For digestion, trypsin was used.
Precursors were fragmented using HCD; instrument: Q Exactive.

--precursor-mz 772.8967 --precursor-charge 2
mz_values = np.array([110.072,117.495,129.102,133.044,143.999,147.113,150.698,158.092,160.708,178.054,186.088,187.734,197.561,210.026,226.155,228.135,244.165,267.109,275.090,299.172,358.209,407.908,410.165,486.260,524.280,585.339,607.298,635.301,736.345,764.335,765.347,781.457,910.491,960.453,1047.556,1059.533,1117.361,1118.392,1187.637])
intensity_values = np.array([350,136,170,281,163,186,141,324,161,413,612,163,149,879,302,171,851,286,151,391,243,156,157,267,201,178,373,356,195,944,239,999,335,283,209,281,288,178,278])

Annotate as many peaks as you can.
147.113,y1
244.165,y2
358.209,y3
486.260,y4
585.339,y5
781.457,y7
910.491,y8
1047.556,y9
524.280,y9²⁺
635.301,b5
764.335,b6
960.453,b8
1059.533,b9
129.102,y1-H2O
226.155,y2-H2O
607.298,a5
736.345,a6
228.135,int VQ
267.109,int HE
110.072,imm(H)
133.044,imm(C(cam))

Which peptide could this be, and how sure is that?
1. (-17.03)-QLLC(+57.02)HEPVVQNPK: 0.99

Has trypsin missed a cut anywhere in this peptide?
None were missed.

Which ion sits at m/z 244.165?
The peak at m/z 244.165 is the ion y2, which here means the last 2 residues (PK), charge 1+.